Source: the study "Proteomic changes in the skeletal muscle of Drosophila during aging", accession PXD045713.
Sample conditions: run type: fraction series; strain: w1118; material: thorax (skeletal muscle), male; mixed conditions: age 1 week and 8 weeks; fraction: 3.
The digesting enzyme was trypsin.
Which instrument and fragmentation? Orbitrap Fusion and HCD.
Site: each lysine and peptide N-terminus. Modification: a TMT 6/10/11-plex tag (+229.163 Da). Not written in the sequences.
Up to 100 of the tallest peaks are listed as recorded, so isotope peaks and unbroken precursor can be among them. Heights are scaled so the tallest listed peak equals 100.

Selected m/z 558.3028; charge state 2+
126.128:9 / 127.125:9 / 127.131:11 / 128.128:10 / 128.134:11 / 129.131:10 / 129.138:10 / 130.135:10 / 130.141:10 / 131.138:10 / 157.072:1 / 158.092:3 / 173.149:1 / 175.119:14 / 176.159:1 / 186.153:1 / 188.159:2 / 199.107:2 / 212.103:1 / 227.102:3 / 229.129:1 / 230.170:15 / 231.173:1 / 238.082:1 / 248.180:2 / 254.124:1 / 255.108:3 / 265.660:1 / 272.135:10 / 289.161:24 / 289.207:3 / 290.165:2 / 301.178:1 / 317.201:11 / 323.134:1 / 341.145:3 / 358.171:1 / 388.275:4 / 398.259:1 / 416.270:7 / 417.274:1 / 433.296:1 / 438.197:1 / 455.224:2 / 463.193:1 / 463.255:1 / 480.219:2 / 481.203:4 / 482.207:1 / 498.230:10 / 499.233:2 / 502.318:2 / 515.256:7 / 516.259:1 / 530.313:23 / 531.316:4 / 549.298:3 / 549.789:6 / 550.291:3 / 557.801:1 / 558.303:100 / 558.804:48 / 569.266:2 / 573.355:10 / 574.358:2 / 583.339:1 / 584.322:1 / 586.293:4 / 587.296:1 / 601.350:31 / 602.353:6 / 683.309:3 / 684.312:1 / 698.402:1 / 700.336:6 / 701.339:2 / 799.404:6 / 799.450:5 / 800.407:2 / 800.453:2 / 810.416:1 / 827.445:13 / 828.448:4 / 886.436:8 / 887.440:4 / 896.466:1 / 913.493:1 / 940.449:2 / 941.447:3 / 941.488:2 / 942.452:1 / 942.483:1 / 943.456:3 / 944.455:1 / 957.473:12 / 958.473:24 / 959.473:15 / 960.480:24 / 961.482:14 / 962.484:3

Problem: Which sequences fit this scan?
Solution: SVNAPENR (prob. 99%)

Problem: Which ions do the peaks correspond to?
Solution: reporter ion = 126.128, reporter ion = 127.125, reporter ion = 127.131, reporter ion = 128.128, reporter ion = 128.134, reporter ion = 129.131, reporter ion = 129.138, reporter ion = 130.135, reporter ion = 130.141, reporter ion = 131.138, y1-NH3 = 158.092, y1 = 175.119, int(PE-CO) = 199.107, int(PE) = 227.102, whole tag = 230.170, whole tag iso1 = 231.173, y2-NH3 = 272.135, y2 = 289.161, a1 = 289.207, y2 iso1 = 290.165, b1 = 317.201, int(PEN-H2O) = 323.134, int(PEN) = 341.145, a2 = 388.275, b2-H2O = 398.259, b2 = 416.270, b2 iso1 = 417.274, y4-NH3 = 498.230, y4-NH3 iso1 = 499.233, a3 = 502.318, y4 = 515.256, y4 iso1 = 516.259, b3 = 530.313, b3 iso1 = 531.316, prec-H2O++ = 549.298, prec-NH3++ = 549.789, prec-NH3++ iso1 = 550.291, prec++ = 558.303, prec++ iso1 = 558.804, y5-NH3 = 569.266, a4 = 573.355, a4 iso1 = 574.358, b4-H2O = 583.339, b4-NH3 = 584.322, y5 = 586.293, y5 iso1 = 587.296, b4 = 601.350, b4 iso1 = 602.353, y6-NH3 = 683.309, y6-NH3 iso1 = 684.312, b5 = 698.402, y6 = 700.336, y6 iso1 = 701.339, y7 = 799.404, a6 = 799.450, y7 iso1 = 800.407, a6 iso1 = 800.453, b6-NH3 = 810.416, b6 = 827.445, b6 iso1 = 828.448, a7 = 913.493, b7 = 941.488, b7 iso1 = 942.483

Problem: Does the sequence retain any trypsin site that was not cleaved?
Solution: No site was missed.